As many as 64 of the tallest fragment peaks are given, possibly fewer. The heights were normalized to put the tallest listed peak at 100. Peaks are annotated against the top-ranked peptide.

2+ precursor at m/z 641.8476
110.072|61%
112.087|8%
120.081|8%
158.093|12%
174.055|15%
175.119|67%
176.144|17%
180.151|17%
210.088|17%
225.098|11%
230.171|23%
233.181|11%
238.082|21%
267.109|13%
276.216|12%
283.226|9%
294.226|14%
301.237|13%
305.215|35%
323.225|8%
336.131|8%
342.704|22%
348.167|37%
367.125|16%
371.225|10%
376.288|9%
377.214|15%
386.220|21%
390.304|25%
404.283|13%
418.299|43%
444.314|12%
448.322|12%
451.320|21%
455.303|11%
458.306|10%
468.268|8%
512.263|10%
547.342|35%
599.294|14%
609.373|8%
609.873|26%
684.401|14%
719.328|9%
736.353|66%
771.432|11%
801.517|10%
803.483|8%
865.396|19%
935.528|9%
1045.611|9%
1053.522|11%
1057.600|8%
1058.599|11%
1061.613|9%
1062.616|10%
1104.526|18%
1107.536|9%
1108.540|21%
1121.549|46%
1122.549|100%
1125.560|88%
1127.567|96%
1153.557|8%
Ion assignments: 110.07 is imm(H), 112.09 is imm(R-NH3), 120.08 is imm(F), 158.09 is y1-NH3+, 175.12 is y1+, 305.22 is whole tag, 348.17 is y2-NH3+, 377.21 is b4-H2O++, 386.22 is b4++, 390.30 is a1+, 418.30 is b1+, 512.26 is y3+, 547.34 is b2+, 599.29 is y4+, 684.40 is b3+, 719.33 is y5-NH3+, 736.35 is y5+, 771.43 is b4+, 865.40 is y6+
Best match: (tmtpro)-IEHSFW(kyn)R [90%]
PTMs: a TMTpro tag on the N-terminus and oxidation to kynurenine on W6 | Formula: C53[13C]7H88N14[15N]2O15 | Error: +1.2 ppm | Matched intensity: 37% | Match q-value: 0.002 | Protein match: DNA damage-binding protein 1 (DDB1, Q16531) | Taxon: Homo sapiens | Precursor neutral mass: 1281.681 Da

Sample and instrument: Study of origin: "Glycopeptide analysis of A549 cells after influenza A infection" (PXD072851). Experimental condition: organism: Homo sapiens; influenza A virus; strain: A549; material: cells; fraction: F13. The proteins were cleaved with trypsin. Fragmentation method: HCD.